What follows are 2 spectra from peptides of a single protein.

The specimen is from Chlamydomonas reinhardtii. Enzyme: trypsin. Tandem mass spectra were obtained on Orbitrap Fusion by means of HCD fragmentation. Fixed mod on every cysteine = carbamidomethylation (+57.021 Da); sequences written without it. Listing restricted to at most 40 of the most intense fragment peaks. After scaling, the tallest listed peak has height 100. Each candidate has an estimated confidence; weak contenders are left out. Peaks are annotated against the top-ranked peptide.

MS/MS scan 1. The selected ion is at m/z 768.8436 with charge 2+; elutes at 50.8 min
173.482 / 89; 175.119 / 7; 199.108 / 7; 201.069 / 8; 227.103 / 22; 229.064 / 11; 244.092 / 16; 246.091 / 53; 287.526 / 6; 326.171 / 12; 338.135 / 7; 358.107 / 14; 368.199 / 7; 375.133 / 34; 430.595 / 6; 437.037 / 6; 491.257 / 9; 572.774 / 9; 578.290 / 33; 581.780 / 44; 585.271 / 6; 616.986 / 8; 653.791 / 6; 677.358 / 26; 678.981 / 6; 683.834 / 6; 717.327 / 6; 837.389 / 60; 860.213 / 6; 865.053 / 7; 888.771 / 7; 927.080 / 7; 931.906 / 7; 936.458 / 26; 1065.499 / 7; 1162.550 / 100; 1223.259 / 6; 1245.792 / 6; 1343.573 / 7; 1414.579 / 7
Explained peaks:
y1 +R 175.119
y4 +TTN 491.257
y5 +S 578.290
y6 +V 677.358
y7 +C 837.389
y8 +V 936.458
y9 +E 1065.499
y10 +P 1162.550
y10²⁺ 581.780
b2 +MN 246.091
b3 +E 375.133
y10-H2O²⁺ 572.774
b2-NH3 229.064
b3-NH3 358.107
EP-CO internal 199.108
EP internal 227.103
NE internal 244.092
PEV internal 326.171
PEVCV internal 585.271
Candidates:
#1 MNEPEVCVSTTNR | 99%

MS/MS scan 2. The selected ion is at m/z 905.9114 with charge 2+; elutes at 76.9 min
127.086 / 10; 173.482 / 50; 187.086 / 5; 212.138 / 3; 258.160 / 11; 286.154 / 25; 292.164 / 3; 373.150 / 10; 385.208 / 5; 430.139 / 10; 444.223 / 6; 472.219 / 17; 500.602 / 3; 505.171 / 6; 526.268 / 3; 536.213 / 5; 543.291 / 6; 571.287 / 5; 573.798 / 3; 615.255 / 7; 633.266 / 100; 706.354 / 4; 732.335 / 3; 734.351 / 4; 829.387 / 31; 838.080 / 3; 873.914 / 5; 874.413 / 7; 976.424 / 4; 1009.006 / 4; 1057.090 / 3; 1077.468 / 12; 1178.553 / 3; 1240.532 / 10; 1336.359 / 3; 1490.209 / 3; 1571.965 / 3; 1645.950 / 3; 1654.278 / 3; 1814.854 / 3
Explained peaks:
y5 536.213
y6 +P 633.266
y7 +V 732.335
y8 +P 829.387
y9 +M(ox) 976.424
y10 +T 1077.468
y11 +Y 1240.532
b2 +VW 286.154
b4 +AD 472.219
b5 +V 571.287
b6 +Y 734.351
b10 1178.553
y6-H2O 615.255
a2 258.160
a4 444.223
a5 543.291
a6 706.354
precursor-CH4SO²⁺ 873.914
WAD internal 373.150
PGCD internal 430.139
precursor-CH4SO²⁺ 13C 874.413
Candidates:
#1 VWADVYTM(ox)PVPGCDGK | 99%

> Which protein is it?
Aconitase/3-isopropylmalate dehydratase large subunit alpha/beta/alpha domain-containing protein (CHLRE_01g004500v5, A8JG03).

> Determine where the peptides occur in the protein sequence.
VWADVYTMPVPGCDGK (390-405), MNEPEVCVSTTNR (438-450).

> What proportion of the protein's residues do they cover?
A total of 29 of 487 residues (6%).